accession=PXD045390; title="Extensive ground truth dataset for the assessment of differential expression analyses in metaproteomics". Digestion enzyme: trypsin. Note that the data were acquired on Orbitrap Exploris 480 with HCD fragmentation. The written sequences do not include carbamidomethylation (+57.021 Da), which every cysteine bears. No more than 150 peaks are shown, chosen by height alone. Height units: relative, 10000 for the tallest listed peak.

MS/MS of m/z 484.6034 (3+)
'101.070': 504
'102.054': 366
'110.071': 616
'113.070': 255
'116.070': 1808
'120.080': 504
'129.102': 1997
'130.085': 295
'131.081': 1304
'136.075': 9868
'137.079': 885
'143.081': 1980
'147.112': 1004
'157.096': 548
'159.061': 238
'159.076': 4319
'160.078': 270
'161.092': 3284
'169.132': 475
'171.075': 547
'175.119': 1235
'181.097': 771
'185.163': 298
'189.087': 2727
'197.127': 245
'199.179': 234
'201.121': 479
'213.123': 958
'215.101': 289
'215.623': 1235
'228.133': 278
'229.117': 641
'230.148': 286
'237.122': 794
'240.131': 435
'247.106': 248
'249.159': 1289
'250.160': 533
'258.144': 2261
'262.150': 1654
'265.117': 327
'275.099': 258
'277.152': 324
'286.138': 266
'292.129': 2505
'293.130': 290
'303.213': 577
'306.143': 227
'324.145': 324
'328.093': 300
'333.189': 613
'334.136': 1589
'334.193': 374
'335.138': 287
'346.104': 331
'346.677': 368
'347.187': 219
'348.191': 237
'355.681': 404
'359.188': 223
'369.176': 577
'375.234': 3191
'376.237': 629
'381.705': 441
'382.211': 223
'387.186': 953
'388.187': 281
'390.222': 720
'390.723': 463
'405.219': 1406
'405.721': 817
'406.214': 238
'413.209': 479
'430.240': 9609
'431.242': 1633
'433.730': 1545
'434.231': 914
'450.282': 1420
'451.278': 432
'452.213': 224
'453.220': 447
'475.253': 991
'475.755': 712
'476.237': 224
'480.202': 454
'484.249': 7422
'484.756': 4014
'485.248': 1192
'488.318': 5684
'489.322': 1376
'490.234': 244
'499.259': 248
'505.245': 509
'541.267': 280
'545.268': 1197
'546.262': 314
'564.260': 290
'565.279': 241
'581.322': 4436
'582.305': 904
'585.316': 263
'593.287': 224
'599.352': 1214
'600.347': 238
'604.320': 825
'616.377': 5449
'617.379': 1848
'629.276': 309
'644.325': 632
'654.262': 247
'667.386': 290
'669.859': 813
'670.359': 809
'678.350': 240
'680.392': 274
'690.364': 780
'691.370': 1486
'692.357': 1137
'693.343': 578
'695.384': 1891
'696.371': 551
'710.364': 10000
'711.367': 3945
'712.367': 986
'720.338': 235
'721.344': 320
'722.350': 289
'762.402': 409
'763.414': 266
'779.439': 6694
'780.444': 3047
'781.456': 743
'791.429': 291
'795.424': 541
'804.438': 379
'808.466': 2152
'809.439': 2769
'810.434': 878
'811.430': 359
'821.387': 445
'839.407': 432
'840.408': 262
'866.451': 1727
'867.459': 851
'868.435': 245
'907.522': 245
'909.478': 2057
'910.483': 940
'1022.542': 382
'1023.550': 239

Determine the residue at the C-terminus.
R, arginine.

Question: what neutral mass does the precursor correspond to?
Take the m/z, subtract 1.00728, multiply what remains by 3, and you get 1450.788 Da.

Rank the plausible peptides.
1. INDRPVLVDPGTR, probability 0.99

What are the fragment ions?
[(175.119, "y1+"), (333.189, "y3+"), (430.240, "y4+"), (215.623, "y4++"), (545.268, "y5+"), (669.859, "y12++"), (228.133, "b2+"), (499.259, "b4+"), (695.384, "b6+"), (348.191, "b6++"), (808.466, "b7+"), (907.522, "b8+"), (413.209, "y4-NH3+"), (604.320, "y11-NH3++"), (678.350, "b6-NH3+"), (791.429, "b7-NH3+"), (667.386, "a6+"), (431.242, "y4+ iso1"), (670.359, "y12++ iso1")]
Looks chimeric with: STYQILSR (2+, m/z 484.26): b2+ 189.087, y2+ 262.150, y3+ 375.234, y4+ 488.318, y5+ 616.377, y6+ 779.439